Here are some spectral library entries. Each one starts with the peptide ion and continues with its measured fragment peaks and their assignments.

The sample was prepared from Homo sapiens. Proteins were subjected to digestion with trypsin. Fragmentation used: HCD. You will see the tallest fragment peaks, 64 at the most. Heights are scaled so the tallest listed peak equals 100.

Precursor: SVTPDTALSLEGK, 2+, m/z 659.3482
101.072 / 4
102.055 / 4 (immonium E)
104.053 / 11
110.072 / 13
114.092 / 6
116.071 / 3
120.081 / 10
129.066 / 2
129.102 / 24 (y1-H2O)
130.065 / 3
130.087 / 9 (y1-NH3)
136.076 / 10
141.102 / 4
147.113 / 9 (y1)
153.103 / 2
155.081 / 2 (TA-H2O internal)
155.118 / 2
158.093 / 2
159.092 / 5
159.113 / 100 (a2)
165.102 / 2
167.081 / 3
171.113 / 6 (TP-CO internal)
173.092 / 4 (TA internal)
173.129 / 7 (VT-CO internal)
175.119 / 8
181.097 / 4 (TP-H2O internal)
185.092 / 10 (PD-CO internal)
186.124 / 6 (y2-H2O)
187.108 / 46 (b2)
195.077 / 2
199.072 / 3 (DT-H2O internal)
199.108 / 3 (TP internal)
201.123 / 10 (VT internal)
204.135 / 20 (y2)
212.103 / 5
213.087 / 19 (PD internal)
215.139 / 3 (LE-CO internal)
217.082 / 3 (DT internal)
242.150 / 3
243.134 / 4 (LE internal)
254.149 / 2
269.140 / 2
270.106 / 6
288.119 / 2 (DTA internal)
288.155 / 4 (b3)
296.124 / 9 (TPD-H2O internal)
314.135 / 12 (TPD internal)
315.167 / 13 (y3-H2O)
333.177 / 6 (y3)
339.166 / 2
341.147 / 2
355.199 / 3
367.162 / 4
385.174 / 4 (PDTA internal)
446.262 / 4 (y4)
470.269 / 5
499.302 / 3
533.293 / 6 (y5)
549.266 / 2
567.278 / 3
646.377 / 3 (y6)
818.463 / 3 (y8)
933.487 / 2 (y9)
Probability correct: 0.99

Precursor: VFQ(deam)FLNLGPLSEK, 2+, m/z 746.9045
120.081 / 38 (immonium F)
129.103 / 4 (y1-H2O)
130.086 / 3 (y1-NH3)
136.076 / 4
147.113 / 7 (y1)
219.149 / 62 (a2)
228.134 / 4 (LN internal)
231.113 / 4
233.165 / 3 (FL-CO internal)
247.144 / 40 (b2)
249.124 / 5 (FQ(deam)-CO internal)
258.145 / 6 (y2-H2O)
259.108 / 2
261.160 / 4 (FL internal)
276.130 / 6
276.161 / 5
277.118 / 15 (FQ(deam) internal)
299.139 / 3
303.214 / 3
315.207 / 3
360.228 / 3
363.188 / 27 (y3)
372.194 / 4
375.203 / 13 (FLN internal)
376.187 / 16 (b3)
390.205 / 3 (Q(deam)FL internal)
423.202 / 2
424.186 / 10 (FQ(deam)F internal)
444.251 / 3
466.231 / 2
484.239 / 2
486.230 / 3
487.221 / 3
488.289 / 2 (FLNL internal)
489.273 / 3
495.262 / 2 (a4)
522.270 / 4
523.256 / 9 (b4)
537.267 / 4
573.325 / 35 (y5)
591.321 / 4
599.322 / 5
600.310 / 2
608.349 / 3 (a5)
612.338 / 4 (y6-H2O)
630.346 / 100 (y6)
636.341 / 4 (b5)
705.363 / 3
733.354 / 6 (b6-NH3)
743.431 / 27 (y7)
750.384 / 3 (b6)
751.402 / 3
818.441 / 2
840.449 / 7 (y8-NH3)
845.456 / 3 (b7-H2O)
846.441 / 3 (b7-NH3)
857.474 / 51 (y8)
863.473 / 6 (b7)
903.463 / 3 (b8-NH3)
953.532 / 3 (y9-NH3)
970.559 / 31 (y9)
1117.626 / 30 (y10)
1228.648 / 4 (y11-H2O)
1246.672 / 20 (y11)
Probability correct: 0.99

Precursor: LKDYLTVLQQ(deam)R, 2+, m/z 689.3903
129.102 / 79
136.075 / 2 (immonium Y)
147.113 / 5
175.119 / 9 (y1)
190.053 / 34
197.165 / 3
199.108 / 3
225.159 / 4 (b2-NH3)
227.101 / 6
232.140 / 5
242.186 / 21 (b2)
244.129 / 4 (KD internal)
246.181 / 3
272.125 / 7
279.096 / 4 (DY internal)
284.009 / 7
284.124 / 4
303.137 / 8
304.162 / 4 (y2)
313.024 / 4
315.039 / 5
339.202 / 5 (b3-H2O)
357.213 / 19 (b3)
360.158 / 8
392.179 / 4 (DYL internal)
432.217 / 6 (y3)
435.186 / 11
471.986 / 3
492.283 / 5 (a4)
496.991 / 6
507.975 / 2
509.764 / 23
509.989 / 4
520.276 / 10 (b4)
538.274 / 5
545.305 / 17 (y4)
547.284 / 4
548.272 / 5
549.340 / 3
594.815 / 3
632.849 / 20 (y10 2+)
633.354 / 21 (y10 2+ isotope)
644.372 / 18 (y5)
680.385 / 4 (precursor-H2O 2+)
708.781 / 3
734.406 / 2 (b6)
735.407 / 5
745.420 / 64 (y6)
776.349 / 3
792.424 / 16
821.868 / 11
833.476 / 3 (b7)
858.503 / 40 (y7)
864.911 / 3
878.409 / 2
921.464 / 5
1002.460 / 4
1018.516 / 17
1021.566 / 36 (y8)
1023.594 / 3
1075.539 / 16
1118.585 / 3 (y9-H2O)
1136.594 / 100 (y9)
1188.625 / 9
Probability correct: 0.90
Other contenders: LKDYLTVLQ(deam)QR: 0.05

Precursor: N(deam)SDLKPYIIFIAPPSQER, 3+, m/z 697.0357
120.073 / 2
120.081 / 34 (immonium F)
129.102 / 1
136.075 / 1 (immonium Y)
155.005 / 1
155.083 / 1
161.021 / 1
168.246 / 1
169.097 / 1 (AP internal)
171.905 / 2
175.119 / 2 (y1)
183.149 / 2
202.082 / 1
224.818 / 2
233.164 / 6 (IF-CO internal)
261.160 / 3 (IF internal)
262.118 / 1
284.009 / 3
293.668 / 2
308.655 / 2 (y5 2+)
318.092 / 3 (b3)
323.041 / 2
357.181 / 27 (y6 2+)
374.205 / 2 (PYI internal)
384.423 / 2
405.212 / 2
431.176 / 3 (b4)
464.958 / 15
465.954 / 2
466.738 / 3 (b8 2+)
502.298 / 4 (LKPY internal)
507.973 / 2
523.278 / 6 (b9 2+)
575.766 / 10
616.305 / 20 (y5)
678.918 / 2
687.924 / 17
695.348 / 3 (y6-H2O)
707.337 / 2
713.355 / 100 (y6)
784.393 / 33 (y7)
883.937 / 2
897.475 / 16 (y8)
932.469 / 30 (b8)
939.402 / 3
940.373 / 3
1044.557 / 8
1045.555 / 36 (b9)
1079.555 / 3
1192.627 / 24 (b10)
2111.882 / 3
Probability correct: 0.99

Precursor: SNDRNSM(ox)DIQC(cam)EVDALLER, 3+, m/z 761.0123
159.113 / 89
175.119 / 11 (y1)
187.108 / 55
199.180 / 8
200.140 / 8
201.124 / 9
221.129 / 23
272.171 / 45
290.080 / 9
299.061 / 20
301.058 / 8
304.162 / 9 (y2)
316.124 / 10
373.211 / 35
417.246 / 20 (y3)
429.209 / 8
468.678 / 32 (b8 2+)
486.289 / 10
511.222 / 41
525.218 / 10 (b9 2+)
589.252 / 8 (b10 2+)
593.831 / 11
596.329 / 18
596.665 / 26
599.824 / 7
601.369 / 33 (y5)
605.305 / 7
607.792 / 7 (y10-H2O 2+)
608.298 / 8 (y10-NH3 2+)
623.355 / 7
669.265 / 6 (b11 2+)
679.035 / 11
679.371 / 17
679.710 / 24
681.378 / 7
716.393 / 81 (y6)
740.400 / 18
742.379 / 17
752.384 / 7
756.062 / 7
815.466 / 56 (y7)
816.456 / 22
840.071 / 7
889.442 / 18
893.990 / 9
894.500 / 37
910.943 / 7
936.346 / 58 (b8)
944.503 / 44 (y8)
946.488 / 20
947.513 / 8
961.496 / 27
976.475 / 100
1005.477 / 18
1005.971 / 27
1049.437 / 47 (b9)
1074.573 / 9
1092.535 / 26
1104.531 / 79 (y9)
1162.588 / 34
1177.486 / 35 (b10)
1215.569 / 25 (y10-NH3)
1232.573 / 31
1233.594 / 19
Probability correct: 0.99

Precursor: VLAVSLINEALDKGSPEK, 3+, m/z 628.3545
110.071 / 5
120.081 / 24
129.102 / 14 (y1-H2O)
130.086 / 7 (y1-NH3)
136.076 / 10
141.102 / 7
143.118 / 14
147.113 / 11 (y1)
155.118 / 15
171.113 / 11
173.128 / 14
183.113 / 15
185.128 / 9
185.165 / 75 (a2)
187.144 / 24
200.139 / 100
201.123 / 17
204.135 / 13
213.160 / 57 (b2)
215.139 / 31
221.129 / 31
228.134 / 30
240.134 / 9
249.123 / 36
258.146 / 12 (y2-H2O)
282.181 / 6
284.197 / 24 (b3)
298.176 / 25
313.154 / 16
315.129 / 6 (NEA internal)
316.187 / 21
344.144 / 7
353.219 / 14
357.176 / 12 (INE internal)
371.228 / 7 (LAVS internal)
373.208 / 13 (y3)
374.242 / 12
426.297 / 5
444.312 / 13
445.242 / 7
460.303 / 6
461.309 / 22
472.203 / 6
502.294 / 6
517.257 / 6 (y5)
573.336 / 18
593.360 / 7
610.347 / 6
611.374 / 16
645.355 / 13 (y6)
650.836 / 6 (y12 2+)
686.417 / 18
713.354 / 11
750.901 / 9 (y14 2+)
760.380 / 8 (y7)
785.486 / 6
873.463 / 8 (y8)
900.516 / 14
944.515 / 11 (y9)
945.503 / 7
1029.560 / 30
1073.544 / 11 (y10)
1187.584 / 20 (y11)
1300.677 / 7 (y12)
Probability correct: 0.99